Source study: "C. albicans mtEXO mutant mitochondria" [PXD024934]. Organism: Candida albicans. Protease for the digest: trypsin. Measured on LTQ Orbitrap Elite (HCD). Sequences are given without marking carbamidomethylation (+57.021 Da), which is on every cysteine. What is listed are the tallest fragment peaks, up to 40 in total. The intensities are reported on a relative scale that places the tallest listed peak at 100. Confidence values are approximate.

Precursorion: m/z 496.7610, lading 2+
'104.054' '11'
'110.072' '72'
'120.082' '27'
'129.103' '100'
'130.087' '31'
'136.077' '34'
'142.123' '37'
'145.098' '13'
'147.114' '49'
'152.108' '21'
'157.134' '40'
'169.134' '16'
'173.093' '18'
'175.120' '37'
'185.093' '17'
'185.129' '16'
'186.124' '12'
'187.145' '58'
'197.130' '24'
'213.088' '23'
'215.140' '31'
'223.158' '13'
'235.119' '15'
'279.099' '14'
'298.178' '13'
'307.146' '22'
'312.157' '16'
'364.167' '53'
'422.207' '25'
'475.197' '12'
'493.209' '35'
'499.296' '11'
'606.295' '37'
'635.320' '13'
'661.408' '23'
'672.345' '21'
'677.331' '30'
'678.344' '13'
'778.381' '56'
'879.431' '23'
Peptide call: LTTALEGCK
Conf.: confident
Elemental formula: C41H73N11O15S; Share of listed intensity explained: 58%; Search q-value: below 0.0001; Protein: Mitochondrial genome maintenance protein MGM101 (MGM101, Q5AI97); Protein's organism: Candida albicans; Stretches of unproven order: none
Ion assignments: y1-H2O at 129.103, a2 at 187.145, y7 at 778.381, y3 at 364.167, y1 at 147.114, int(AL-CO) at 157.134, y5 at 606.295, y4 at 493.209, y1-NH3 at 130.087, b2 at 215.140, y6 at 677.331, b2-H2O at 197.130, y8 at 879.431, y2 at 307.146, int(TA) at 173.093, int(AL) at 185.129, int(TA-CO) at 145.098, b3-H2O at 298.178, y4-H2O at 475.197